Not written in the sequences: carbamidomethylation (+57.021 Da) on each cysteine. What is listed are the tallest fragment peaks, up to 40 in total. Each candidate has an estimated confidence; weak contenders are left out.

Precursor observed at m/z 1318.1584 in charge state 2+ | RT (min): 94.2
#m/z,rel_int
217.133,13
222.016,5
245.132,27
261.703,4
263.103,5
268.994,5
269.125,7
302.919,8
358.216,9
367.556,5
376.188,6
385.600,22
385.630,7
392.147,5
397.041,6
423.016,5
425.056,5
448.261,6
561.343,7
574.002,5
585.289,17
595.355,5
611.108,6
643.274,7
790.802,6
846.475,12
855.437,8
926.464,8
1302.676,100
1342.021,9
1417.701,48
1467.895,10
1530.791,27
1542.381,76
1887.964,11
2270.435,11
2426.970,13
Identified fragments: y12 = 1302.676 | y13 = 1417.701 | b2 = 245.132 | y14 = 1530.791 | int(PTSALD) = 585.289 | y8 = 846.475 | b3 = 358.216 | y5 = 561.343 | int(PEMVGE) = 643.274 | int(LFD) = 376.188 | y4 = 448.261 | int(FDE) = 392.147 | int(FD) = 263.103
Suggested sequence: MLLFDEPTSALDPEMVGEVLAVMK [90%]
Formula: C117H191N25O37S3; Precursor mass error: +1.0 ppm; Explained intensity: 51%; Neutral mass: 2634.302 Da; Residues whose order the peaks leave open: M1-L2, F4-A10, P13-V16, G17-V19, A21-K24

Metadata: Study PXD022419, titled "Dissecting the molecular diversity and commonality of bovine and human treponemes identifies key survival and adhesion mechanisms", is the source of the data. The sample: organism: Treponema phagedenis; material: cell pellet. The protease used was trypsin. MS/MS acquired on Q Exactive.